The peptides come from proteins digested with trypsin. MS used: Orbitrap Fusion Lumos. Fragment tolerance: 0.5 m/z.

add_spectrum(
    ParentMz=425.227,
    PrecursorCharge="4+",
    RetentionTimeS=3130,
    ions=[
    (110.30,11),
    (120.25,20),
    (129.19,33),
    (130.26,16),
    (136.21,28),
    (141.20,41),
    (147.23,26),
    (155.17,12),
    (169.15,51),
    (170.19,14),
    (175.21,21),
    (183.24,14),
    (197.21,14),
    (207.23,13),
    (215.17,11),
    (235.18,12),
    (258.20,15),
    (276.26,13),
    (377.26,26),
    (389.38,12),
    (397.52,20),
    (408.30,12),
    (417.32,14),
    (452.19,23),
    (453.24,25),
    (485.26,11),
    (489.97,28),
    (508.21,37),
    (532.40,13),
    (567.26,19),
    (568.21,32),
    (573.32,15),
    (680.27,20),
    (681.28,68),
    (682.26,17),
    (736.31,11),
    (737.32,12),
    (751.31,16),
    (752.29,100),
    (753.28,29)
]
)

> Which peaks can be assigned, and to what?
147.23 -> y1, 276.26 -> y2, 377.26 -> y3, 508.21 -> y4, 389.38 -> y7^2, 258.20 -> b2, 452.19 -> b4, 489.97 -> b9^2, 129.19 -> y1-18, 110.30 -> imm(H)

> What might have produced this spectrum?
EKGHEQLVGLVMTEK [98%]

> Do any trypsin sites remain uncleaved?
It contains 1, located after K2.

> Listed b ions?
b2, b4 and b9.

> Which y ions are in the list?
y1, y2, y3, y4 and y7.

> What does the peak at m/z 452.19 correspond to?
m/z 452.19 corresponds to b4, i.e. the first 4 residues (EKGH), charge 1+.